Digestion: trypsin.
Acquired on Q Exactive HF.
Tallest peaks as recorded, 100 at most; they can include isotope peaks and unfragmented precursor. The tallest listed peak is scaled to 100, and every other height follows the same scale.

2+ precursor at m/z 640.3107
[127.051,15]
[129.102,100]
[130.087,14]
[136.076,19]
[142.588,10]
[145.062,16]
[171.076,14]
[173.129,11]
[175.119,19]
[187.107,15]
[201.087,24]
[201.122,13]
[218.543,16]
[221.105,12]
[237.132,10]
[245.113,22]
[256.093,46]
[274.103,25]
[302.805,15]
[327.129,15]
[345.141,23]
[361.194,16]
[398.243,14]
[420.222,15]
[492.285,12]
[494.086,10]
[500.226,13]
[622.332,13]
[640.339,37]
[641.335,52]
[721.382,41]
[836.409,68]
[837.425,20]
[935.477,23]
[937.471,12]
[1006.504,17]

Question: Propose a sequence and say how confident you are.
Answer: {"GSEAVDSTLSRAS": "99%"}

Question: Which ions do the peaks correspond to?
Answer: 420.222: y4, 721.382: y7, 361.194: y7 2+, 836.409: y8, 935.477: y9, 1006.504: y10, 145.062: b2, 274.103: b3, 345.141: b4, 127.051: b2-H2O, 256.093: b3-H2O, 327.129: b4-H2O, 173.129: internal LS-CO, 201.087: internal EA, 201.122: internal LS

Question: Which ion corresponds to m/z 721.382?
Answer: m/z: 721.382 | Ion: y7 | Description: the last 7 residues (STLSRAS), charge 1+

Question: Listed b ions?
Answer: b2, b3 and b4.